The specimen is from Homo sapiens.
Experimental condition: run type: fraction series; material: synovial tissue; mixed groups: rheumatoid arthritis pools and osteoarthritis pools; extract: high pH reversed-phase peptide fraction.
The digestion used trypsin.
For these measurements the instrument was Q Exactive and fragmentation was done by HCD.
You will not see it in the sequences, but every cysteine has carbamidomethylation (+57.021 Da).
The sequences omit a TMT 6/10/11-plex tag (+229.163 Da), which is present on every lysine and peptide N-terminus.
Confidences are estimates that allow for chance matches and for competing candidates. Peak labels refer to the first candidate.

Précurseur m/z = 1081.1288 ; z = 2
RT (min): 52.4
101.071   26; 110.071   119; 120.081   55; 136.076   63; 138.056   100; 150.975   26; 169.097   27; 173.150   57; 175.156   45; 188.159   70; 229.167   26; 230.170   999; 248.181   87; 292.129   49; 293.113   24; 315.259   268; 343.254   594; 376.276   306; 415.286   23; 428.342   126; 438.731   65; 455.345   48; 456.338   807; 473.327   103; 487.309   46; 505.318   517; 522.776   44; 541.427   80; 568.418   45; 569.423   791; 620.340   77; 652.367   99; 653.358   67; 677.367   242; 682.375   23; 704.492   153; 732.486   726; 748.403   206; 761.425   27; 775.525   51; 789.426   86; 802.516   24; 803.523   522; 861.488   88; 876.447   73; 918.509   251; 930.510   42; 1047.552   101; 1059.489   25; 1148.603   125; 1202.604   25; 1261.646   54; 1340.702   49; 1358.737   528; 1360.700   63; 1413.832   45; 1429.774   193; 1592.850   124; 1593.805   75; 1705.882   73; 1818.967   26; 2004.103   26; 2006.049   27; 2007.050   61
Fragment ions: 136.076 -> immonium Y, 169.097 -> internal AP, 230.170 -> whole tag, 315.259 -> a1, 343.254 -> b1, 376.276 -> y1, 428.342 -> a2, 456.338 -> b2, 487.309 -> y2-H2O, 505.318 -> y2, 541.427 -> a3, 569.423 -> b3, 620.340 -> y3, 677.367 -> y4, 704.492 -> a4, 732.486 -> b4, 748.403 -> y5, 775.525 -> a5, 803.523 -> b5, 861.488 -> y6, 918.509 -> y7, 1047.552 -> y8, 1148.603 -> y9, 1358.737 -> y11, 1429.774 -> y12, 1592.850 -> y13
Likeliest peptide: LILYAPLTEGLAGDEK, firm, 99%
Mods: only the fixed ones
Monoisotopic mass: 2160.2448 Da
Error: -0.8 ppm
Intensity explained: 80%
Protein match: Collagen alpha-1(XIV) chain (COL14A1, Q05707)
Protein's organism: Homo sapiens
Cleavage: one end was not made by the enzyme